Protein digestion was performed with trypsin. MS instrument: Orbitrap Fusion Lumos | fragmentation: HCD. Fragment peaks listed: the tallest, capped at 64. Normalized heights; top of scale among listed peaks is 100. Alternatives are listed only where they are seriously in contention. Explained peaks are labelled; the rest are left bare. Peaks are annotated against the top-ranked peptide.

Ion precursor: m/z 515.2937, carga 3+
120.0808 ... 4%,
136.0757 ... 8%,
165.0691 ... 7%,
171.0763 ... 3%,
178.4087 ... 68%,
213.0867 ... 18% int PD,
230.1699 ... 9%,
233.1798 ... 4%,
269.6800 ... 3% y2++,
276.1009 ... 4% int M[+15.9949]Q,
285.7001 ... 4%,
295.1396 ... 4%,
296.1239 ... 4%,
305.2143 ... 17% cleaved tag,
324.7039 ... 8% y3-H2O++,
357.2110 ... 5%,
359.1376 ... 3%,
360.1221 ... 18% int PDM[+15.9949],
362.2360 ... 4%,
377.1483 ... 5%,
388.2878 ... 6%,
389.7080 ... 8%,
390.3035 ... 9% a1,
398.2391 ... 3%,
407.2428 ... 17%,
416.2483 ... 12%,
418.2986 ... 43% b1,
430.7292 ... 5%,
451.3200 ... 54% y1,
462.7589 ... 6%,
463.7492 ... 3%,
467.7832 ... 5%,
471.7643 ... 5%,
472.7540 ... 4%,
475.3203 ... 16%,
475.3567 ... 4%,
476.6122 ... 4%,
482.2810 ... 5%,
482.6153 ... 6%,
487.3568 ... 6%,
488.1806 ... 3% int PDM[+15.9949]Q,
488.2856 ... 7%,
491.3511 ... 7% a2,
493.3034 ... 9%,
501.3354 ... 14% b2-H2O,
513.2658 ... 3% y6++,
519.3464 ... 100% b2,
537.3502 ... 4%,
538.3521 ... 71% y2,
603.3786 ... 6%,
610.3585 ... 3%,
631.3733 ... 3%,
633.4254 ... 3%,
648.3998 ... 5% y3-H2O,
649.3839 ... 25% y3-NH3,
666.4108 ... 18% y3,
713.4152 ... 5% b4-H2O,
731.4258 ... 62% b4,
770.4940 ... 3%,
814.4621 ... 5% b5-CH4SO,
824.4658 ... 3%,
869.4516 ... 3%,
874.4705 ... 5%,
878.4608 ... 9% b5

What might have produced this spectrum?
[+304.2071]-LTPDM[+15.9949]QSK[+304.2071] (confidence 99%)

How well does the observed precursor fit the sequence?
+1.3 ppm, based on a calculated m/z of 515.2930.

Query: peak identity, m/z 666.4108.
The ion at m/z 666.4108 is y3, corresponding to the last 3 residues (QSK), charge 1+.

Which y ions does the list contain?
y1, y2, y3 and y6.

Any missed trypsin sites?
Missed sites: 0.